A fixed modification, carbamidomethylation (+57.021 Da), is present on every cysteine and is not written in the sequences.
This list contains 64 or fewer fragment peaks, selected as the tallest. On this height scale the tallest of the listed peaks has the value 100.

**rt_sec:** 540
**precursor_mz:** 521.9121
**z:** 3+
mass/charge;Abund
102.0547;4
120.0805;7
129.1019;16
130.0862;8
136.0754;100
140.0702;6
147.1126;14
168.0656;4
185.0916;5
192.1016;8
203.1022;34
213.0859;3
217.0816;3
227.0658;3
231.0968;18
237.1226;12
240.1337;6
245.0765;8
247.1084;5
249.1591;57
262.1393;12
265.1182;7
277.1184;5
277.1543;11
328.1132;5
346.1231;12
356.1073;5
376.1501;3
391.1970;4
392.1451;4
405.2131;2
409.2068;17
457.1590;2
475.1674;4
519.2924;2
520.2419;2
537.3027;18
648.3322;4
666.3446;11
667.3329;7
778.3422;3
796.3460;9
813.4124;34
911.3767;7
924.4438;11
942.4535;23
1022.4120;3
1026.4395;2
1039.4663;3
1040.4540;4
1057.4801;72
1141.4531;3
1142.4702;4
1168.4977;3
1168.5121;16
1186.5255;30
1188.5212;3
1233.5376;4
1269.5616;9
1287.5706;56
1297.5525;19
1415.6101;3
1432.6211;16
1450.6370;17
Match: LYTEDEFEKFDK - secure, 99%
PTMs: none | Bonds covered: 11 of 11 | Residues the ladder does not order: none
Assignments:
mz,ion
102.0547,immonium E
120.0805,immonium F
129.1019,y1-H2O
130.0862,y1-NH3
136.0754,immonium Y
147.1126,y1
203.1022,internal TE-CO
213.0859,internal TE-H2O
217.0816,internal ED-CO
227.0658,internal ED-H2O
231.0968,internal TE
237.1226,internal YT-CO
245.0765,internal ED
247.1084,internal YT-H2O
249.1591,a2
262.1393,y2
265.1182,internal YT
277.1184,internal EF
277.1543,b2
328.1132,internal TED-H2O
346.1231,internal TED
391.1970,y3-H2O
392.1451,internal DEF
405.2131,internal FEK
409.2068,y3
475.1674,internal TEDE
519.2924,y4-H2O
520.2419,y8-H2O^2
537.3027,y4
648.3322,y5-H2O
666.3446,y5
813.4124,y6
924.4438,y7-H2O
942.4535,y7
1039.4663,y8-H2O
1040.4540,y8-NH3
1057.4801,y8
1168.5121,y9-H2O
1186.5255,y9
1269.5616,y10-H2O
1287.5706,y10
1432.6211,y11-H2O
1450.6370,y11

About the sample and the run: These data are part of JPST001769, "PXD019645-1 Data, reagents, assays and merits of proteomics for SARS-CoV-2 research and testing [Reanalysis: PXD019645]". Proteins were cut into peptides with trypsin. Tandem mass spectra were obtained on Orbitrap Fusion Lumos.